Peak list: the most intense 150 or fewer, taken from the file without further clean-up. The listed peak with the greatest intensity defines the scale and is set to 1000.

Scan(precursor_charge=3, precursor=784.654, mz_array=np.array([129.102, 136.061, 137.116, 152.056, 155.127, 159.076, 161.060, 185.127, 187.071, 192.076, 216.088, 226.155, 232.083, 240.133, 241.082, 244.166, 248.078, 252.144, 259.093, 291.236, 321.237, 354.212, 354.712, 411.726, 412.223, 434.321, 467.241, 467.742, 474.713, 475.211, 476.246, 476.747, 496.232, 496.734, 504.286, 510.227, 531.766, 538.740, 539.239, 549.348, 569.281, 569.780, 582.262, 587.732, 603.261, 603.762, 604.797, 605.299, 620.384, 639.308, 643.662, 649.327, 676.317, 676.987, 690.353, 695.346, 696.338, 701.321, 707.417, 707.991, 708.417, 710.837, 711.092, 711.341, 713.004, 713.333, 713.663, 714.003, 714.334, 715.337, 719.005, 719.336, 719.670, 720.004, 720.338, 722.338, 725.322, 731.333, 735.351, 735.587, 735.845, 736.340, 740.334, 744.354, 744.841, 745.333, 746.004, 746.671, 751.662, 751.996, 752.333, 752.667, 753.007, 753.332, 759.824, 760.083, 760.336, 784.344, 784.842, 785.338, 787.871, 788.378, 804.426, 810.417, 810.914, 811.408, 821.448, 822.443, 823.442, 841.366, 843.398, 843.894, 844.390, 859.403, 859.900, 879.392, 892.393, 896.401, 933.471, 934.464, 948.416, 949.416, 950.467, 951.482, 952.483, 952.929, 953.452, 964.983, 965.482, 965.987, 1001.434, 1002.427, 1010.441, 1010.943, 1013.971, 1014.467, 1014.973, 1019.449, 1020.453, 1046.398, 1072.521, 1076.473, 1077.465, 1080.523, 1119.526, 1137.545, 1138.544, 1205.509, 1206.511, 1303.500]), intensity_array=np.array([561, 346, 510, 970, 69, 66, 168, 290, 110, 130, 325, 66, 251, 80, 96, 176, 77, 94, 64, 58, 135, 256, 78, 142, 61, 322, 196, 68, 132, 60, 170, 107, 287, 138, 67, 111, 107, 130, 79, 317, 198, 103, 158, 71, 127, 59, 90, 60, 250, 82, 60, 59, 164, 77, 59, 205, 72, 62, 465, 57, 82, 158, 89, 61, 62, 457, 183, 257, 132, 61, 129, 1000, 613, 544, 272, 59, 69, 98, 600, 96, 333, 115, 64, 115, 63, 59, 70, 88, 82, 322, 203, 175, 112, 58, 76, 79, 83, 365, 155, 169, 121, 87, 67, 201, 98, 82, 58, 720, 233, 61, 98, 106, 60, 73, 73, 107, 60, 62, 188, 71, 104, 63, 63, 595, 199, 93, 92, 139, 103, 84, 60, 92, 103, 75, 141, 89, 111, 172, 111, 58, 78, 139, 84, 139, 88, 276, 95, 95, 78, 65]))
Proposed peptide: K(+8.01)DSNELS(+79.97)DS(+79.97)AGEEDSADLK(+8.01)R(+10.01) (very high)
Modified residues: a heavy SILAC label on K1, phosphorylation on S7, phosphorylation on S9, a heavy SILAC label on K19 and a heavy SILAC label on R20; Chemical formula: C67[13C]18H142N18[15N]8O46P2; Theoretical neutral mass: 2350.9413 Da; Matched intensity: 32%; Bonds covered: 14 of 19; From protein: ATPase MORC2 (MORC2, Q9Y6X9); Location: 771-790; Protein's organism: Homo sapiens
Matched peaks:
* 185.127 = y1
* 321.237 = y2
* 434.321 = y3
* 549.348 = y4
* 620.384 = y5
* 707.417 = y6
* 354.212 = y6^2
* 822.443 = y7
* 411.726 = y7^2
* 951.482 = y8
* 476.246 = y8^2
* 1080.523 = y9
* 1137.545 = y10
* 569.281 = y10^2
* 604.797 = y11^2
* 252.144 = b2
* 582.262 = b5
* 695.346 = b6
* 804.426 = y7-H2O
* 933.471 = y8-H2O
* 467.241 = y8-H2O^2
* 531.766 = y9-H2O^2
* 639.308 = y12-H3PO4^2
* 879.392 = b8-H3PO4
* 1046.398 = b9-H3PO4
* 587.732 = b11-H3PO4^2
* 1303.500 = b12-H3PO4
* 751.996 = precursor-H3PO4^3
* 354.712 = y6^2 13C
* 412.223 = y7^2 13C
* 467.742 = y8-H2O^2 13C
* 476.747 = y8^2 13C
* 569.780 = y10^2 13C
* 605.299 = y11^2 13C
* 696.338 = b6 13C
* 708.417 = y6 13C
* 752.333 = precursor-H3PO4^3 13C
* 752.667 = precursor-H3PO4^3 13C2
* 753.007 = precursor-H3PO4^3 13C3
* 823.442 = y7 13C
* 934.464 = y8-H2O 13C
* 952.483 = y8 13C
* 1138.544 = y10 13C

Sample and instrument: Sample origin: Homo sapiens. Recorded on Orbitrap Fusion.